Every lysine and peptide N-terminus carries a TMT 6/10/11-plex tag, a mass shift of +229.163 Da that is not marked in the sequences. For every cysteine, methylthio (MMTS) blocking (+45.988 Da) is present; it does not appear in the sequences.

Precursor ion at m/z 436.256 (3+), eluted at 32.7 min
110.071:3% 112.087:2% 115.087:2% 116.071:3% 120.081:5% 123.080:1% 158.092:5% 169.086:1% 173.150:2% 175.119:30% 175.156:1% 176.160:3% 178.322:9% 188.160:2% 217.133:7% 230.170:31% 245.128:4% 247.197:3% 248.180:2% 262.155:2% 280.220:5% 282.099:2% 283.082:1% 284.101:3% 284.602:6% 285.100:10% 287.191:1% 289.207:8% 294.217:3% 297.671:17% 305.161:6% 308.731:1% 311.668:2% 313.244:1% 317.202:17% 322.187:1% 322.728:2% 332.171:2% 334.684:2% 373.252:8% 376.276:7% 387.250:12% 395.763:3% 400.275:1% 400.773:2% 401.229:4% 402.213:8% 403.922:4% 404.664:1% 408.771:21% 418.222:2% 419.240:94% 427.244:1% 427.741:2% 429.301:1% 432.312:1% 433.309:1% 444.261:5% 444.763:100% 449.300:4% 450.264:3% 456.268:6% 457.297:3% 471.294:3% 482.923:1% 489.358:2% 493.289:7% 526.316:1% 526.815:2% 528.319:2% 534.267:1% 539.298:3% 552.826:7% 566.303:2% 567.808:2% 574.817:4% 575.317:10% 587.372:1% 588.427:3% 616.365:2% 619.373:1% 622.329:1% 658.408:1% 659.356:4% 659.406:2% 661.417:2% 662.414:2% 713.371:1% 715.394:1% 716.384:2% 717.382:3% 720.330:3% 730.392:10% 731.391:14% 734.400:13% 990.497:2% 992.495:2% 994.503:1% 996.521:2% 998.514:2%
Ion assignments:
- y1, 175.119
- y2, 322.187
- y3, 419.240
- y4, 534.267
- y6, 720.330
- b1(2+), 294.217
- b2(2+), 322.728
- b3(2+), 387.250
- b4(2+), 444.763
- b5(2+), 493.289
- y1-17, 158.092
- y2-17, 305.161
- y3-18, 401.229
- y3-17, 402.213
- int(PF-28), 217.133
- int(PF), 245.128
- R-17 immonium, 112.087
- F immonium, 120.081
- whole tag, 230.170
Suggested sequence: KGEDPFR
How sure: 99%
Mods: only the fixed ones; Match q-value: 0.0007; Protein: AMP deaminase 1 (Ampd1, Q3V1D3); Location: 188-194

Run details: The sample was taken from Mus musculus. The sample: strain: C57BL/6J; material: quadriceps muscle; extract: TiO2 phosphopeptide enrichment (acetyl-lysine flow-through); sex: male; mixed groups: young, aged, aged + Corylin, pooled reference. The peptides come from proteins digested with trypsin. Which instrument? Orbitrap Fusion Lumos.